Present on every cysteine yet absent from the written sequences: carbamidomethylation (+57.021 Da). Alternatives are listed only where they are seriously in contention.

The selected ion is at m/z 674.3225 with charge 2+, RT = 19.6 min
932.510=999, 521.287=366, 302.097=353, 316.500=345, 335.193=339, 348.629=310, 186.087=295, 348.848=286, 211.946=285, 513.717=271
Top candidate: EGDNPSNISVSTK
ID confidence: strong
Not ruled out: none
Mods: none; Elemental formula: C54H90N16O24; Monoisotopic mass: 1346.6314 Da; Explained intensity: 53%; Precursor neutral mass: 1346.630 Da
What each peak is:
m/z 302.097: b3
m/z 335.193: y3
m/z 521.287: y5
m/z 932.510: y9

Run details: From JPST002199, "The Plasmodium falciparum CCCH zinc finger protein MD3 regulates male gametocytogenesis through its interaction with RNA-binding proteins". Sample conditions: organism: Plasmodium falciparum. Proteolysis was carried out with trypsin. The peptide ions were fragmented by HCD.